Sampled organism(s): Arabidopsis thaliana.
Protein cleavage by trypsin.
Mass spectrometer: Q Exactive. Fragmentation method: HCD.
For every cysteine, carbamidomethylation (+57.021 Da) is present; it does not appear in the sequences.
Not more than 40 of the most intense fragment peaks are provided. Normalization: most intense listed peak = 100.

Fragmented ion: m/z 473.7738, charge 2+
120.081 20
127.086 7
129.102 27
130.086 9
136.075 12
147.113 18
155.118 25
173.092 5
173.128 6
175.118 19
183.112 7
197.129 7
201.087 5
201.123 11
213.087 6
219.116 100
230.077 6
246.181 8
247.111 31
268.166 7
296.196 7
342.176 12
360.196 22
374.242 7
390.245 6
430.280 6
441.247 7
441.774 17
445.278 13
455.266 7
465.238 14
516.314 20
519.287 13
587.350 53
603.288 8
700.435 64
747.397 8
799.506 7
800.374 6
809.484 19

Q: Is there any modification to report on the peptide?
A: Yes. Modification list: oxidation on M1.

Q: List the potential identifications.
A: M[Oxidation]VIAAAGAVK
Certainty: 0.99

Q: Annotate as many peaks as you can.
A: y1-18 129.102 | y1-17 130.086 | y1 147.113 | b2-64 183.112 | a2 219.116 | y2 246.181 | b2 247.111 | b3-64 296.196 | b3 360.196 | y4 374.242 | precursor-64^2+ 441.774 | y5 445.278 | y6 516.314 | y7 587.350 | y8 700.435 | y9 799.506

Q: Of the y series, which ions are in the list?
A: y1, y2, y4, y5, y6, y7, y8 and y9.